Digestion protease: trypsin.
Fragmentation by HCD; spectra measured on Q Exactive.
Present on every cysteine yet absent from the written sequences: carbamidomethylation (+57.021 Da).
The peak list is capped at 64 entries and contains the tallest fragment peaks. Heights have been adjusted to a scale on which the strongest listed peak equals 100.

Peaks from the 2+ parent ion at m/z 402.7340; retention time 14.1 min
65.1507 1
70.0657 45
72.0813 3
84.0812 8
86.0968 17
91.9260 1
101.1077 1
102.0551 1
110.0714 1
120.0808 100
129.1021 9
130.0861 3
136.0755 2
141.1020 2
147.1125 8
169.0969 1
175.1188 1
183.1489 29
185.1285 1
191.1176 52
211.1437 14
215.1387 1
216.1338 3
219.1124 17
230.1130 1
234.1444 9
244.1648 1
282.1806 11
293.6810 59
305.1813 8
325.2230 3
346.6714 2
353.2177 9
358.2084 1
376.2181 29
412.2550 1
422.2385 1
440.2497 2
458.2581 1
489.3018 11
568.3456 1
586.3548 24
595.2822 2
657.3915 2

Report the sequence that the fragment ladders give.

The precursor m/z of 402.7340 at charge 2+ translates to a neutral mass of 803.453 Da.

Here is the y series, read from the C-terminus and starting from water plus a proton (19.018):
y1 147.1125: +128.0947 = K
y2 234.1444: +87.0319 = S
y3 305.1813: +71.0369 = A
y4 376.2181: +71.0368 = A
y5 489.3018: +113.0837 = L/I
y6 586.3548: +97.0530 = P
y7 657.3915: +71.0367 = A
How far from the last y ion to MH+? 147.07 = F

Calculated mass 803.454 Da; matched peptide FAPIAASK. The mass differences alone cannot distinguish L from I.

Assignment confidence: 99%
Peak assignments:
mz,ion
70.0657,imm. P
84.0812,imm. K-NH3
86.0968,imm. L/I
101.1077,imm. K
120.0808,imm. F
129.1021,y_1-H2O
130.0861,y_1-NH3
141.1020,internal-AP-CO
147.1125,y_1
169.0969,internal-AP
183.1489,internal-PI-CO
185.1285,internal-IA
191.1176,a_2
211.1437,internal-PI
216.1338,y_2-H2O
219.1124,b_2
230.1130,internal-AAS
234.1444,y_2
282.1806,internal-API
293.6810,y_6++
305.1813,y_3
353.2177,internal-APIA
358.2084,y_4-H2O
376.2181,y_4
440.2497,internal-PIAAS
489.3018,y_5
568.3456,y_6-H2O
586.3548,y_6
657.3915,y_7